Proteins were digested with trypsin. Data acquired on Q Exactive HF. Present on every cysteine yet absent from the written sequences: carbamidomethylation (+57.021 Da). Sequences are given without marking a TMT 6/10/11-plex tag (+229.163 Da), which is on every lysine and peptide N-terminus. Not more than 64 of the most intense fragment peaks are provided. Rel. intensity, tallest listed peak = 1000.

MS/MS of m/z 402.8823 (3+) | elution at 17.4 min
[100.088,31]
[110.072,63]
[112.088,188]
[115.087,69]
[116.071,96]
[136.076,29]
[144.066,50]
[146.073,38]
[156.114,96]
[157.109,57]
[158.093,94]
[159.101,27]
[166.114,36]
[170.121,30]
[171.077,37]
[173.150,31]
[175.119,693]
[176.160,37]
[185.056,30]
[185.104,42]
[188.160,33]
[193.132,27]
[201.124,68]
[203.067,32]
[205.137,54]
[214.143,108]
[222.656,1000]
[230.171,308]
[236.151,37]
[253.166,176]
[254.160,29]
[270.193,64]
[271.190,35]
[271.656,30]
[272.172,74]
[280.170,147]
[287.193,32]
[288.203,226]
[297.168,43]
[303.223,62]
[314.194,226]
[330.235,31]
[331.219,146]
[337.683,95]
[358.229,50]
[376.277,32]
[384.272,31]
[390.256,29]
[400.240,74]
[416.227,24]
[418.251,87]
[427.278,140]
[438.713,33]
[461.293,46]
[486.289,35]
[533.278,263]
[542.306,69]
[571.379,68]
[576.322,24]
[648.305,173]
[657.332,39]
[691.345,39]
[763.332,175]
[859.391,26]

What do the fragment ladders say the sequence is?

The neutral mass calculated from the precursor m/z 402.8823 and charge 3+ is 1205.625 Da.

b ladder, read from the N-terminal end, beginning with a proton (1.007):
b1 331.219: +330.212 = T with the terminal +229.16
b2 418.251: +87.032 = S
b3 533.278: +115.027 = D
b4 648.305: +115.027 = D
b5 763.332: +115.027 = D
End of the b ladder to MH+ - H2O: 425.29 = residues left unassigned

Partial sequence: TSDDD(425.29 Da).

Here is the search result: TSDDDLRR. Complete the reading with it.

425.29 = LRR (calculated 425.286)
Its calculated mass is 1205.620 Da, and the precursor gives 1205.625.

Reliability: 0.99
What each peak is: y3++ (222.656), y1 (175.119), tag ion (230.171), b3 (533.278), y2-NH3 (314.194), imm R-NH3 (112.088), b5 (763.332), b4 (648.305), y4++ (280.170), b1 (331.219), y3-NH3 (427.278), y3-NH3++ (214.143), y5++ (337.683), y1-NH3 (158.093), b2 (418.251), b2-H2O (400.240), y4-NH3 (542.306), int. LR (270.193), a1 (303.223), y1-H2O (157.109), y5-NH3 (657.332), y2++ (166.114), y7++ (438.713), int. SD (203.067), y4-NH3++ (271.656), int. SD-H2O (185.056), a2 (390.256), y7-NH3 (859.391)